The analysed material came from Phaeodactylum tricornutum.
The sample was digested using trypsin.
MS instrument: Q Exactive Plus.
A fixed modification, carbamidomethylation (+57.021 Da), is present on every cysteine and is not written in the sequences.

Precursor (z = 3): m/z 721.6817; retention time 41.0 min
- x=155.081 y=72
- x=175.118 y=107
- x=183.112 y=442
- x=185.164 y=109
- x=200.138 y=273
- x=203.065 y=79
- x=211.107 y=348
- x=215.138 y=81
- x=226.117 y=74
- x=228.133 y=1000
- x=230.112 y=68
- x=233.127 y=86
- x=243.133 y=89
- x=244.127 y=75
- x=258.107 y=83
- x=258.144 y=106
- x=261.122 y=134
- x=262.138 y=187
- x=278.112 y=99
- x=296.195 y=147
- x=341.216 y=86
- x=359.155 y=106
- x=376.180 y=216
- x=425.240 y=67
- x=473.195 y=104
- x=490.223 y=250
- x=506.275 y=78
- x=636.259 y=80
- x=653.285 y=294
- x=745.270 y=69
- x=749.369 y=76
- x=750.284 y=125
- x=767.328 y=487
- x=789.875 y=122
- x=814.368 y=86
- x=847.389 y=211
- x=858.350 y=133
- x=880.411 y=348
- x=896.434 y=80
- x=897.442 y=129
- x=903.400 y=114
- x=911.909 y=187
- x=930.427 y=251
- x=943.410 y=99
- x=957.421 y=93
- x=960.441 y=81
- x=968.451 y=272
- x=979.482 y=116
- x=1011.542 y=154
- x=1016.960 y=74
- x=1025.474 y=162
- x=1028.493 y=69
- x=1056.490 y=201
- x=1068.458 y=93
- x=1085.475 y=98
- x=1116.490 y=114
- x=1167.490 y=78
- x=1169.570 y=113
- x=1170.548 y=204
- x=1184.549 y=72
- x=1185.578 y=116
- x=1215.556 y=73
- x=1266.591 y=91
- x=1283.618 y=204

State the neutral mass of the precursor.
2162.023 Da. Working: subtract the proton mass 1.00728 from the m/z, then multiply by 3.

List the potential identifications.
LNLEDNDRDVVINYNNDK
Certainty: confident, 99%

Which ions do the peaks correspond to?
{"200.138": "a2", "211.107": "b2-NH3", "215.138": "internal LE-CO", "228.133": "b2", "243.133": "internal LE", "244.127": "y2-H2O", "262.138": "y2", "278.112": "internal NY", "341.216": "b3", "359.155": "y3-NH3", "376.180": "y3", "473.195": "y4-NH3", "490.223": "y4", "636.259": "y5-NH3", "653.285": "y5", "767.328": "y6", "789.875": "y13^2+", "847.389": "y14^2+", "880.411": "y7", "903.400": "y15-NH3^2+", "911.909": "y15^2+", "968.451": "y16^2+", "979.482": "y8", "1016.960": "y17-NH3^2+", "1025.474": "y17^2+", "1068.458": "b9-NH3", "1085.475": "b9", "1184.549": "b10", "1266.591": "b11-NH3", "1283.618": "b11"}

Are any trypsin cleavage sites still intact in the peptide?
Count: 1. Location: after R8.

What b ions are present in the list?
b2, b3, b9, b10 and b11.

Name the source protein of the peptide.
Uncharacterized protein (PHATRDRAFT_49286, B7GA37), residues 191 to 208.

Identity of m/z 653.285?
The ion observed at m/z 653.285 is y5. It represents the last 5 residues (YNNDK), charge 1+.